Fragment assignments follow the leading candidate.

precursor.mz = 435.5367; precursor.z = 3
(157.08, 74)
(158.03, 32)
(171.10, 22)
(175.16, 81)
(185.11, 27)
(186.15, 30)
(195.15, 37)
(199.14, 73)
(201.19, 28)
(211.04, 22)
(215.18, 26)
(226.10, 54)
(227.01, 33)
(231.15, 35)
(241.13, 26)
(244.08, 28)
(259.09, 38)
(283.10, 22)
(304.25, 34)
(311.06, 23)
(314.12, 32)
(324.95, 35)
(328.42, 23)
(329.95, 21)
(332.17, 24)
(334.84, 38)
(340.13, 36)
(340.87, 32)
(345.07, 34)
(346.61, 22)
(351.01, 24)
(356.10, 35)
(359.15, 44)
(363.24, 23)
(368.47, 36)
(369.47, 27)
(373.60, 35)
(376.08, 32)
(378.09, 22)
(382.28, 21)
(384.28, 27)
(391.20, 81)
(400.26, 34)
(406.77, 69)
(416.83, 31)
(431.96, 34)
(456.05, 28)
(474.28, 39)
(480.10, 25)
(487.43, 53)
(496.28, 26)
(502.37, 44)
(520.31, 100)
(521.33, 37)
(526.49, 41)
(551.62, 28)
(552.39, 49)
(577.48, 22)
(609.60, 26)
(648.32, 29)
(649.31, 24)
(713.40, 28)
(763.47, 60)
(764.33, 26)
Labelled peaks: 157.08 is a2 or y1-H2O, 175.16 is y1, 185.11 is b2, 304.25 is y2, 314.12 is b3, 324.95 is y5++, 382.28 is y6++, 384.28 is b7-H2O++, 391.20 is y3, 406.77 is y10+++, 431.96 is y7++, 496.28 is y8++, 520.31 is y4, 521.33 is y4 iso1, 609.60 is y10++, 648.32 is y5, 763.47 is y6, 764.33 is y6 iso1
Matches:
* SPEEVDKESQ[+0.9840]R [99%]
Chemical formula: C52H85N15O24; Calculated monoisotopic mass: 1303.5892 Da; Precursor error: -0.7 ppm; Cleavages seen: 10 of 10; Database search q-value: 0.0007; Precursor neutral mass: 1303.588 Da

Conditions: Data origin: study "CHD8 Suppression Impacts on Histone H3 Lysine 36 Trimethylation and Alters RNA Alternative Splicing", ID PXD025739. Organism: Homo sapiens. Sample conditions: strain: iPSC-derived neural progenitor line GM8330-8; material: nuclear fraction; treatment: CHD8 immunoprecipitation (antibody NB100-60418, C-terminal); extract: co-immunoprecipitate, in-gel trypsin digest. Proteins were digested with trypsin. Acquired on Orbitrap Fusion with HCD. Fragments were measured at unit resolution, so match them within 0.5 m/z.